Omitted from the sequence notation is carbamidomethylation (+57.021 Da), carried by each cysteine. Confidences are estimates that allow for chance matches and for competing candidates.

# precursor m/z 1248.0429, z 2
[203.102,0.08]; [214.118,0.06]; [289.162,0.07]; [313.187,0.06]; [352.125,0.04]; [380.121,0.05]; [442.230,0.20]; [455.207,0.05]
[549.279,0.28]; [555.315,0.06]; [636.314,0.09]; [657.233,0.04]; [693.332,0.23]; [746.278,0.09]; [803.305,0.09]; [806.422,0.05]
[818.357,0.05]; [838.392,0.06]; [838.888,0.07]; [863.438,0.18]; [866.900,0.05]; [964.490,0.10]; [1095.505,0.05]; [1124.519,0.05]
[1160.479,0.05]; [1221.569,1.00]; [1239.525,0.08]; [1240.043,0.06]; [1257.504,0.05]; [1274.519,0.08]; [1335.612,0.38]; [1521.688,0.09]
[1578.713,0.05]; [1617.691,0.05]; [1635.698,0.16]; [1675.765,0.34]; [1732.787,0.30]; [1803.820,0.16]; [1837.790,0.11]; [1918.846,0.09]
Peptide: GNNGAYDAGPGWNPCTGLGSPYGGR
Conf.: 99%
PTMs: only the fixed ones
Molecular formula: C106H151N33O36S
Monoisotopic mass: 2494.0720 Da
Mass error: -0.3 ppm
Matched intensity: 80%
Backbone bonds with an ion: 16 of 24
Source protein: Pseudomonalisin (pcp4, A0A0D8FTV2)
Species: Ferrimicrobium acidiphilum
Measured neutral mass: 2494.071 Da
Residues the ladder does not order: G1-Y6, P21-Y22, G23-R25
Fragment matches:
mz,ion
1221.569,y12
1335.612,y13
1675.765,y16
1732.787,y17
549.279,y5
693.332,y7
863.438,y9
1803.820,y18
964.490,y10
1918.846,y19
636.314,y6
803.305,b9-NH3
1521.688,y14
746.278,b8-NH3
1274.519,b13
1239.525,parent-NH3^2
838.888,y16^2+i
289.162,y3
838.392,y16^2
1160.479,b12
806.422,y8
1257.504,b13-NH3
866.900,y17^2
1124.519,y11
1578.713,y15
455.207,PGWN internal

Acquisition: Taxonomy: Ferrimicrobium acidiphilum DSM 19497. Conditions of this sample: strain: DSM 19497; material: cells. Proteolytic enzyme: trypsin. Fragmentation by HCD; spectra measured on Orbitrap Fusion.